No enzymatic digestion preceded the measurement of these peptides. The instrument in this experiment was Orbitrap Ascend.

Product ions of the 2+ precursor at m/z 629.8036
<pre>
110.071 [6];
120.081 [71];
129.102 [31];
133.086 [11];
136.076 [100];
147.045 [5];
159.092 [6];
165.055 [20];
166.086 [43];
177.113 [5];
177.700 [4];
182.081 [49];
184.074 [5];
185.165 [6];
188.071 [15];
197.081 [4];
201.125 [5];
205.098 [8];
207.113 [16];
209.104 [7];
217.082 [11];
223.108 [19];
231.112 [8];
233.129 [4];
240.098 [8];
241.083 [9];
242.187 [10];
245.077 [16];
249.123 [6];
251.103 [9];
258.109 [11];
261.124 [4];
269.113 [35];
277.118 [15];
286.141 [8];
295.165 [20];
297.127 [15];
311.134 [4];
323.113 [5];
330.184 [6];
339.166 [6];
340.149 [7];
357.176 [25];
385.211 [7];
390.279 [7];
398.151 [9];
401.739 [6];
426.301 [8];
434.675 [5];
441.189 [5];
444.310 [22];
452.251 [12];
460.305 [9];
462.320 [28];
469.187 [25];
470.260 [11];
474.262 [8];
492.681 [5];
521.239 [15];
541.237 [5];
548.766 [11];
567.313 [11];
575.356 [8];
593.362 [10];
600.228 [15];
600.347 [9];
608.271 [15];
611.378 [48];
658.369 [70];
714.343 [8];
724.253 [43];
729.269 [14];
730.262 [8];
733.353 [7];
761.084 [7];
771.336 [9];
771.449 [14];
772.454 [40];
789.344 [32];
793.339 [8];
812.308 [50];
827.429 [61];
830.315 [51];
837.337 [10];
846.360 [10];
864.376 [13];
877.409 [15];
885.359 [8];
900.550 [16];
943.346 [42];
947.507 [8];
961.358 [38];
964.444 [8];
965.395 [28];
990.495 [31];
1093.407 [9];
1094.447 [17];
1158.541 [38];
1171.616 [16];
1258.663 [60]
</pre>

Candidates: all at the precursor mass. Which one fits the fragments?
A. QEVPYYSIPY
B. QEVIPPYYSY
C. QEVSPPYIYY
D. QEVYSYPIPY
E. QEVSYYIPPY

B (QEVIPPYYSY).

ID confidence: confident
Fragment annotation: y_1+ = 182.08 | y_2+ = 269.11 | y_6+ = 789.34 | b_2+ = 258.11 | b_3+ = 357.18 | b_4+ = 470.26 | b_5+ = 567.31 | b_7+ = 827.43 | b_8+ = 990.50 | y_2-H2O+ = 251.10 | y_6-H2O+ = 771.34 | b_2-H2O+ = 240.10 | b_2-NH3+ = 241.08 | b_3-H2O+ = 339.17 | b_3-NH3+ = 340.15 | b_4-H2O+ = 452.25 | internal PPYY = 521.24 | internal PPYYS = 608.27 | imm(Y) = 136.08
Probable second peptide in the scan: MEHAMETMMF, charge 2, m/z 629.24; its peaks: y_1+ = 166.09 | y_2+ = 297.13 | b_3+ = 398.15 | b_4+ = 469.19 | b_5+ = 600.23 | b_6+ = 729.27 | b_7+ = 830.32 | b_8+ = 961.36